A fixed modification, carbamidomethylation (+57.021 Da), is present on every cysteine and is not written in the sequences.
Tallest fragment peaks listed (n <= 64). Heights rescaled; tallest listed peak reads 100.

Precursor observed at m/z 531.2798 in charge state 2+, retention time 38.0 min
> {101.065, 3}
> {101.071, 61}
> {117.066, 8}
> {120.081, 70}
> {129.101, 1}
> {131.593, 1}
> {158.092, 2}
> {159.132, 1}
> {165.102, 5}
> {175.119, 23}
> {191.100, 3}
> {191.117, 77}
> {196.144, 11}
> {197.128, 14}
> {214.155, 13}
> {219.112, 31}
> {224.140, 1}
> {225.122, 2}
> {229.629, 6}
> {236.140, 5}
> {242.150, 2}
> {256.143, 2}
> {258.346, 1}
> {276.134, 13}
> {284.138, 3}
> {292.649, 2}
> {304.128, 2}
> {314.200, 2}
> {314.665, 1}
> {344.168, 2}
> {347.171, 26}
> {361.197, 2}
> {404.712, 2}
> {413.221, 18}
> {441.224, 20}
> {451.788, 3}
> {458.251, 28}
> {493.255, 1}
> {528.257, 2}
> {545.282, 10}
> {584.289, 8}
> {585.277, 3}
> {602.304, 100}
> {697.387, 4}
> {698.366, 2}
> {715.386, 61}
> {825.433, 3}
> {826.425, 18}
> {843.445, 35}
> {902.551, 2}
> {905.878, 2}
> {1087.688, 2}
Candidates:
1. AFQIGSPWR (0.50)
2. AFQLGSPWR (0.50)
Measured neutral mass: 1060.545 Da
Fragment assignments for the first candidate: 101.071 = immonium Q | 120.081 = immonium F | 158.092 = y_1-NH3 | 175.119 = y_1 | 191.117 = a_2 | 214.155 = QI-CO internal | 219.112 = b_2 | 242.150 = QI internal | 256.143 = PW-CO internal | 276.134 = FQ internal | 284.138 = PW internal | 292.649 = y_5-H2O++ | 344.168 = y_2-NH3 | 347.171 = b_3 | 361.197 = y_2 | 413.221 = y_7-H2O++ | 441.224 = y_3-NH3 | 458.251 = y_3 | 528.257 = y_4-NH3 | 545.282 = y_4 | 584.289 = y_5-H2O | 585.277 = y_5-NH3 | 602.304 = y_5 | 698.366 = y_6-NH3 | 715.386 = y_6 | 825.433 = y_7-H2O | 826.425 = y_7-NH3 | 843.445 = y_7

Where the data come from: The origin of the sample is Homo sapiens. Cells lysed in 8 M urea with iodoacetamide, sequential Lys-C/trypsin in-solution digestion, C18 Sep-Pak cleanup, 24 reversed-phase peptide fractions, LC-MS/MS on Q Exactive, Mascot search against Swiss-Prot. Sample conditions: run type: fraction series; strain: HCCLM3; material: cells; health: hepatocellular carcinoma; method: Q Exactive, data-dependent LC-MS/MS. The method of fragmentation was HCD.